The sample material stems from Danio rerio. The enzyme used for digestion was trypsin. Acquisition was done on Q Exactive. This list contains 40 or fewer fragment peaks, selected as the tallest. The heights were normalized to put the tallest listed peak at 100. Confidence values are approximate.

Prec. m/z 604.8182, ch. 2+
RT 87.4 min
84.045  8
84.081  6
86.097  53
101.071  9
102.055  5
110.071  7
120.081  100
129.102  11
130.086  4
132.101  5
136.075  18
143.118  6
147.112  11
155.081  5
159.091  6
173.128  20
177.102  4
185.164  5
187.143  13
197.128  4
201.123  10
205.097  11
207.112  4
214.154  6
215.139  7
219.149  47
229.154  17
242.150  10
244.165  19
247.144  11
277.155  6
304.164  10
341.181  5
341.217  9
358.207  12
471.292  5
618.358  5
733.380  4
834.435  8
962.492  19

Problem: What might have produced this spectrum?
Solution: VFGATDFLNPK, 99%

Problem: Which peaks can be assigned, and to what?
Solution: 120.081 imm F, 86.097 imm L/I, 219.149 a2, 244.165 y2, 962.492 y9, 358.207 y3, 129.102 y1-H2O, 205.097 internal-FG, 147.112 y1, 247.144 b2, 304.164 b3, 834.435 y7, 84.081 imm K-NH3, 618.358 y5, 471.292 y4, 341.181 y3-NH3, 733.380 y6, 130.086 y1-NH3, 177.102 internal-FG-CO

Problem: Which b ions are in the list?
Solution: b2 and b3.

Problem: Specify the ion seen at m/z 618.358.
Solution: For m/z 618.358, the assignment is y5: the last 5 residues (FLNPK), charge 1+.

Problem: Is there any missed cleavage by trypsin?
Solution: No, none.

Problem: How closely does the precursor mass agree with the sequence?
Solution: The error is -1.6 ppm, given a calculated m/z of 604.8191.